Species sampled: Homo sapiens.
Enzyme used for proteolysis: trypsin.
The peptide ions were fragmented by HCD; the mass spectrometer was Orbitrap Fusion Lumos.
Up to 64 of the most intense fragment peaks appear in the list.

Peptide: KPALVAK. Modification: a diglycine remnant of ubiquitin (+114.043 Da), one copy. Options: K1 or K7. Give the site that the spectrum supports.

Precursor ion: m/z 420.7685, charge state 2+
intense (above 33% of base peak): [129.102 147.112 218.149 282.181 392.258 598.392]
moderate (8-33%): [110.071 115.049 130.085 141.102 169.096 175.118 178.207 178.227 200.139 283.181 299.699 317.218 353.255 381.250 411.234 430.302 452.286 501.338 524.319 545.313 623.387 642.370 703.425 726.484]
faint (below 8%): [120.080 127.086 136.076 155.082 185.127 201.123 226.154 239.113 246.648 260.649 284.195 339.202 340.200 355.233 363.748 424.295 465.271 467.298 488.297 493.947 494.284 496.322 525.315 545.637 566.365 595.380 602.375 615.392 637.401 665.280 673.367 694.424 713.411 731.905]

With the modification on K1 there is a fit to y1 at 147.112, y2 at 218.149 and y6 at 598.392; with it on K7 there is not. Site assignment: K1 (K(+114.04)PALVAK).

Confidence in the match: confident, 99%
Fragment annotation:
129.10	y1-H2O
130.09	y1-NH3
147.11	y1
200.14	y2-H2O
201.12	y2-NH3
218.15	y2
282.18	int. PAL
284.20	int. ALV
299.70	y6 2+
317.22	y3
339.20	b6-NH3 2+
340.20	b2
355.23	int. ALVA
381.25	int. PALV
411.23	b3
430.30	y4
452.29	int. PALVA
496.32	a4
501.34	y5
524.32	b4
598.39	y6
623.39	b5
694.42	b6